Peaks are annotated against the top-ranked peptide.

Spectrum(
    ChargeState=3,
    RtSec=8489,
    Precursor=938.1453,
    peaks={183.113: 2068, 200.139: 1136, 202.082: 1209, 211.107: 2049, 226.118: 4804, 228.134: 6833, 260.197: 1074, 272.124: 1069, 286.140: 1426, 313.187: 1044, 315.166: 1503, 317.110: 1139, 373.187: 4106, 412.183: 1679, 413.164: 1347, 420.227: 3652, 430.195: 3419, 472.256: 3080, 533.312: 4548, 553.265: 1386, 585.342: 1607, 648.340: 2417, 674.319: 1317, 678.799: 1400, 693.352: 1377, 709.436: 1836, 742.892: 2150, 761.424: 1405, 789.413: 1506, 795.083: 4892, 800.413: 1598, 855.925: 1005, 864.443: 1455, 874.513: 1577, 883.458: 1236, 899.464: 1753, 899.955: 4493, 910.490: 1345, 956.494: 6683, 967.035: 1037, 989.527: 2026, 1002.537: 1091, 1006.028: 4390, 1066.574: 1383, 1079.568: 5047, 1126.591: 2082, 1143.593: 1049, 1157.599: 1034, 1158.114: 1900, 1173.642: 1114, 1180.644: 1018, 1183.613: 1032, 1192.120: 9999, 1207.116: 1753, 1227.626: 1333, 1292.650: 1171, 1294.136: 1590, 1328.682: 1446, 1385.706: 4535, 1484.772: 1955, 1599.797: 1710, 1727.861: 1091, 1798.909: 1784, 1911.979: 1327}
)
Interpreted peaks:
y21++	1192.120
b2	228.134
y17++	956.494
y19++	1079.568
internal PQ	226.118
y4	533.312
y12	1385.706
y16++	899.955
y18++	1006.028
internal PQF	373.187
y3	420.227
b4	430.195
internal PQFV	472.256
y5	648.340
y13++	742.892
y9	1126.591
b2-NH3	211.107
y8	989.527
y13	1484.772
y16	1798.909
y14	1599.797
b4-H2O	412.183
internal PQFVL	585.342
y14++	800.413
y7	874.513
b3	315.166
y15++	864.443
y11	1328.682
y6	761.424
y12++	693.352
b4-NH3	413.164
y10	1227.626
y17	1911.979
internal NS	202.082
internal NSD	317.110
a2	200.139
y15	1727.861
y2	260.197
internal N(deam)VG	272.124
y20++	1143.593
internal LAQ	313.187
y21-NH3++	1183.613
y15-NH3++	855.925
Interpretation: LNSDPQFVLAQN(deam)VGTTHDLLDIC(cam)LK
Match confidence: 95%
Monoisotopic mass: 2811.4113 Da
Precursor error: +1.0 ppm
Bond coverage: 22 of 24
Protein: Bleomycin hydrolase (BLMH, Q13867)
Protein positions: 18-42
Species: Homo sapiens
Measured neutral mass: 2811.414 Da
Residues whose order the peaks leave open: L1-N2, L24-K25

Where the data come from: In terms of species, the sample is from Homo sapiens. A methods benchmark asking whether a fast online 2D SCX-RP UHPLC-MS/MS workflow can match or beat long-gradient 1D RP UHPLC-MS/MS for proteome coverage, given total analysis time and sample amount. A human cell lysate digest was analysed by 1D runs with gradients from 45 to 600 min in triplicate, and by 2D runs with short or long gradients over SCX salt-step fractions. Sample details: run type: fraction series; material: cell lysate tryptic digest; method: 2D SCX-RP UHPLC-MS/MS, long gradients; fraction: SCX 50 mM salt step. The protease here was trypsin. The data were collected using HCD fragmentation.